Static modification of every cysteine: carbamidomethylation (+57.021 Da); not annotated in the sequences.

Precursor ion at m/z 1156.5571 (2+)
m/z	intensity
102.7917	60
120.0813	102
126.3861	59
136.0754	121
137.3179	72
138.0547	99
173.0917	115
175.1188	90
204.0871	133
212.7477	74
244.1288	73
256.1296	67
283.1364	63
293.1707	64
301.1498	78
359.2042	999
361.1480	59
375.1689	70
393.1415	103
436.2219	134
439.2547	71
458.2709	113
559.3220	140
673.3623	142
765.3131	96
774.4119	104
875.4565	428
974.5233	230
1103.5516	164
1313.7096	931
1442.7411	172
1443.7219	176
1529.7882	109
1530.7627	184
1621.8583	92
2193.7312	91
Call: TAAGYGDFSEPLEVTTNTVPSR (confident)
PTMs: none
Calculated monoisotopic mass: 2311.0968 Da
Precursor neutral mass: 2311.100 Da
Stretches of unproven order: T1-A2, Y5-F8, P11-E13, P20-S21
Matched peaks:
102.7917	60	?
120.0813	102	immonium F
126.3861	59	?
136.0754	121	immonium Y
137.3179	72	?
138.0547	99	?
173.0917	115	b2
175.1188	90	y1
204.0871	133	?
212.7477	74	?
244.1288	73	b3
256.1296	67	?
283.1364	63	b4-H2O
293.1707	64	?
301.1498	78	b4
359.2042	999	y3
361.1480	59	?
375.1689	70	?
393.1415	103	internal-GYGD
436.2219	134	?
439.2547	71	internal-PLEV
458.2709	113	y4
559.3220	140	y5
673.3623	142	y6
765.3131	96	b8-H2O
774.4119	104	y7
875.4565	428	y8
974.5233	230	y9
1103.5516	164	?
1313.7096	931	y12
1442.7411	172	y13
1443.7219	176	?
1529.7882	109	y14
1530.7627	184	?
1621.8583	92	?
2193.7312	91	?

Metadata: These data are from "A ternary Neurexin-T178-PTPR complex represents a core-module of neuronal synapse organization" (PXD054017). Organisms in this study: Mus musculus and Rattus norvegicus. Digested with trypsin.